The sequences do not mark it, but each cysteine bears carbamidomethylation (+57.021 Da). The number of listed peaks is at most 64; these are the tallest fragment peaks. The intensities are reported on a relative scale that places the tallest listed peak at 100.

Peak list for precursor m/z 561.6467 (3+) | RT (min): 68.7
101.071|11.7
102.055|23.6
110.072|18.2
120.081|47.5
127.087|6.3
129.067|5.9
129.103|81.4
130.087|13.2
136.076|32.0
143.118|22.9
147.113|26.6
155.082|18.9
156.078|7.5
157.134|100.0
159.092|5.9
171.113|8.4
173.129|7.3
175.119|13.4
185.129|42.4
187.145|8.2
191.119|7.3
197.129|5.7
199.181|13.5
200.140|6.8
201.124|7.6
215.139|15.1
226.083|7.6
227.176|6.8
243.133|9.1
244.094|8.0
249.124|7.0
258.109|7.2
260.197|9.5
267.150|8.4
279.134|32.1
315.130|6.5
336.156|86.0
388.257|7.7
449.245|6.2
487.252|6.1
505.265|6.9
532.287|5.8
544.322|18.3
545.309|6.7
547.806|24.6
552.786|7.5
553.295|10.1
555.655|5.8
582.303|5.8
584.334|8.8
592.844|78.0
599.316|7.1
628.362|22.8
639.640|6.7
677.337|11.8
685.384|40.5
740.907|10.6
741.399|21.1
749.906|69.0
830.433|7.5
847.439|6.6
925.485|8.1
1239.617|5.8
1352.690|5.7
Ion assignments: 101.071 int. GA-CO, 102.055 imm. E, 120.081 imm. F, 129.067 int. GA, 129.103 y1-H2O, 130.087 y1-NH3, 143.118 int. IG-CO, 147.113 y1, 157.134 a2, 171.113 int. IG, 185.129 b2, 215.139 int. LE-CO, 226.083 int. EN-H2O, 243.133 int. LE, 244.094 int. EN, 260.197 y2, 315.130 int. ENA, 388.257 y4, 532.287 int. RDFI, 544.322 y10^2, 584.334 y11-NH3^2, 592.844 y11^2, 628.362 y12^2, 685.384 y13^2, 740.907 y14-H2O^2, 741.399 y14-NH3^2, 749.906 y14^2, 1352.690 b13
Matches:
  ALENAPPARDFIGALK | 99%
PTMs: none | Calculated monoisotopic mass: 1681.9152 Da | Error: +1.8 ppm | Explained intensity: 62% | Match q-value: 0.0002 | Neutral mass: 1681.918 Da

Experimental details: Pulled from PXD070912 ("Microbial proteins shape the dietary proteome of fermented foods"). Sample conditions: material: tempeh; extract: SDS lysate, S-Trap tryptic peptides. Cleaved with trypsin. Mass spectrometer Orbitrap Exploris 480, fragmentation HCD.